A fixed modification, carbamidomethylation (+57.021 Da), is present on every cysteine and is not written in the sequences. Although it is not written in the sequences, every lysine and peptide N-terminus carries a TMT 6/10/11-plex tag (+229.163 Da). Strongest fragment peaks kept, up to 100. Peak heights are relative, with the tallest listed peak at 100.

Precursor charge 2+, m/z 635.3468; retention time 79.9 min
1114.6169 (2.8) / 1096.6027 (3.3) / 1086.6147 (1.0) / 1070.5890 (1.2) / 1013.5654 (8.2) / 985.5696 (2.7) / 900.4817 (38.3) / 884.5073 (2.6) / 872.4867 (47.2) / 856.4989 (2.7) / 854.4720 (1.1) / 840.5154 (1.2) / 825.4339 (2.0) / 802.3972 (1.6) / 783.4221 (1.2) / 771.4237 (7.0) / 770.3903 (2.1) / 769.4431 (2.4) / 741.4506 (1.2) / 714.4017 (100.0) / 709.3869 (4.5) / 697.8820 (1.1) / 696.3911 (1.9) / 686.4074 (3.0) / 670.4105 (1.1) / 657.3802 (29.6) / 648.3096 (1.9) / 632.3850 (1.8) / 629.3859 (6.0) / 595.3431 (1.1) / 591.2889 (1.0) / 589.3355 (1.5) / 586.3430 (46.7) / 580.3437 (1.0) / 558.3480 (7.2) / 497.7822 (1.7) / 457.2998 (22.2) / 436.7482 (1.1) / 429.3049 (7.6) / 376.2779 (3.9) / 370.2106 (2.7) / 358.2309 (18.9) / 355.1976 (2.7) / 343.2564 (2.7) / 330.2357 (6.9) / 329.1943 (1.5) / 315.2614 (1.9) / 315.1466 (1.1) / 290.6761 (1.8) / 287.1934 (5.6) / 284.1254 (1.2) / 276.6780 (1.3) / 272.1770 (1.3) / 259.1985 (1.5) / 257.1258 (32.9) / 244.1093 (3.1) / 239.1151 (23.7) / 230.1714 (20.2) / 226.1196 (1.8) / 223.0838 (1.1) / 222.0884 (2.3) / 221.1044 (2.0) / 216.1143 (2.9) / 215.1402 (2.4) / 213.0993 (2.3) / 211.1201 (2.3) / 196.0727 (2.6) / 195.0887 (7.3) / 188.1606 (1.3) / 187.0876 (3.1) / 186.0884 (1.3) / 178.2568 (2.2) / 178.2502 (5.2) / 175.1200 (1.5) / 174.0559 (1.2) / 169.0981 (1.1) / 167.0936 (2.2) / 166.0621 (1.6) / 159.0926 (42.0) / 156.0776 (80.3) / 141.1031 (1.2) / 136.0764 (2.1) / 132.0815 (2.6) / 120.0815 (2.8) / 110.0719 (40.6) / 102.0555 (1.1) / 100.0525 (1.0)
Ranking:
  GAVEAGWITH, probability 99%
Modifications: only the fixed ones
Molecular formula: C55[13C]4H89N14[15N]O16
Calculated monoisotopic mass: 1268.6716 Da
Bond coverage: 9 of 9
Protein match: Electron transfer flavoprotein alpha/beta-subunit (Dhaf_2775, B8FX80)
Position in protein: 338-347
Taxon: Desulfitobacterium hafniense
Residues whose order the peaks leave open: none
Annotation:
* 714.4017 = b6
* 156.0776 = y1
* 872.4867 = a7
* 586.3430 = b4
* 159.0926 = W immonium
* 110.0719 = H immonium
* 900.4817 = b7
* 257.1258 = y2
* 657.3802 = b5
* 239.1151 = y2-H2O
* 457.2998 = b3
* 230.1714 = whole tag
* 358.2309 = b2
* 1013.5654 = b8
* 429.3049 = a3
* 558.3480 = a4
* 330.2357 = a2
* 629.3859 = a5
* 287.1934 = b1
* 1096.6027 = b9-H2O
* 244.1093 = internal GW
* 686.4074 = a6
* 216.1143 = internal GW-CO
* 1114.6169 = b9
* 370.2106 = y3
* 985.5696 = a8
* 215.1402 = internal IT
* 696.3911 = b6-H2O
* 259.1985 = a1
* 102.0555 = E immonium
* 315.1466 = internal AGW
* 1086.6147 = a9

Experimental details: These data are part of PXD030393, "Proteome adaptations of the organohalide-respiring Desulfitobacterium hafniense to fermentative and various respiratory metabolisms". The analysed material came from Desulfitobacterium hafniense DCB-2. Cell pellets sonicated, SDS-solubilised, FASP digestion with Lys-C/trypsin, TMT10plex labelling, pooled, OFF-Gel fractionation into 12 fractions; nano RP C18 LC on Orbitrap Fusion Lumos, top-speed DDA with HCD. Sample conditions: strain: DCB-2; material: cells; extract: OFF-Gel peptide fraction; fraction: 05. The proteins were cleaved with trypsin. Mass spectrometer Orbitrap Fusion Lumos, fragmentation HCD.